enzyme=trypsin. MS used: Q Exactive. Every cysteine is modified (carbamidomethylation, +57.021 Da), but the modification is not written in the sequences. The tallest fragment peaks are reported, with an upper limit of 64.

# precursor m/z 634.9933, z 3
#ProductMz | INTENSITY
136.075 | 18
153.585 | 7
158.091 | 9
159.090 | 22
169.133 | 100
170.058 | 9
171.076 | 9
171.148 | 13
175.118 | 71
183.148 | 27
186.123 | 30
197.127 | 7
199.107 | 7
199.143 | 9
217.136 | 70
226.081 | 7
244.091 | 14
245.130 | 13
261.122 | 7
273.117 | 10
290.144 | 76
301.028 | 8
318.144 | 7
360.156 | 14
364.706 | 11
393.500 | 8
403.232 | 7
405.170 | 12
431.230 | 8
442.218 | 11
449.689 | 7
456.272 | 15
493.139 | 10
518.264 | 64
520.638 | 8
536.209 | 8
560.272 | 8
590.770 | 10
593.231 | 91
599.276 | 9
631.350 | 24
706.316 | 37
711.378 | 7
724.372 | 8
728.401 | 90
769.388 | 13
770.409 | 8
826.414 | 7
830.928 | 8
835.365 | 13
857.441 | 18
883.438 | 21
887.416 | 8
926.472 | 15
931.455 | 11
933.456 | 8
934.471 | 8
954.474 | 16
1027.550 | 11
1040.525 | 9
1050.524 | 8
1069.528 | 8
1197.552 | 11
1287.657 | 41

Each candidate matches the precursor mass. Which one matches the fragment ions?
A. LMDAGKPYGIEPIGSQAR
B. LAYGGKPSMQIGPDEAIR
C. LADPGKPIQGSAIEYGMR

Option A.

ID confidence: 99%
Labelled peaks: 136.075 is Y immonium | 158.091 is y1-NH3 | 175.118 is y1 | 217.136 is a2 | 244.091 is int DAG | 245.130 is b2 | 273.117 is int GSQ | 318.144 is int PYG | 360.156 is b3 | 364.706 is y7^2 | 431.230 is int PYGI | 518.264 is y5 | 560.272 is int PYGIE | 599.276 is b6-NH3 | 631.350 is y6 | 711.378 is y7-NH3 | 728.401 is y7 | 857.441 is y8 | 933.456 is b9 | 1027.550 is y10 | 1287.657 is y12
Further peaks fit a co-eluting peptide: WLRPSEGGANELGMDDR (3+, m/z 634.96): 290.144 is y2 | 405.170 is y3 | 456.272 is b3 | 536.209 is y4 | 593.231 is y5 | 706.316 is y6 | 826.414 is b7 | 883.438 is b8 | 954.474 is b9 | 1197.552 is b11